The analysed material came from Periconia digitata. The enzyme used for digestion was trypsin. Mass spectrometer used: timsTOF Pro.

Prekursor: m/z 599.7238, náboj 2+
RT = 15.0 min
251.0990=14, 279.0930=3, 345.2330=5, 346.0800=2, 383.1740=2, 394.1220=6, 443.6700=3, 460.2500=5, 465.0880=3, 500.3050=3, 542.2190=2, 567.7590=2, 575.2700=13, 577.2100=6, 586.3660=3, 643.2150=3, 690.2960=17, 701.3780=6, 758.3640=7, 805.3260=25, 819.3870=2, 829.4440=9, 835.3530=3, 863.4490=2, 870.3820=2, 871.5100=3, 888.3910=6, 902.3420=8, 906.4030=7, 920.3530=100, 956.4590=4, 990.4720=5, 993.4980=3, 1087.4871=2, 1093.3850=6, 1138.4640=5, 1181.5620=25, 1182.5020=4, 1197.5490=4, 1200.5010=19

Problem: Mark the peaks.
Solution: 460.2500: y4; 575.2700: y5 +D; 690.2960: y6 +D; 805.3260: y7 +D; 920.3530: y8 +D; 542.2190: y9²⁺ +Y; 279.0930: b2 +DY; 394.1220: b3 +D; 902.3420: y8-H2O; 251.0990: a2

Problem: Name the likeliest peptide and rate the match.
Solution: DYDDDDDIGR
Conf.: 0.99

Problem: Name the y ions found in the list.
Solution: y4, y5, y6, y7, y8 and y9.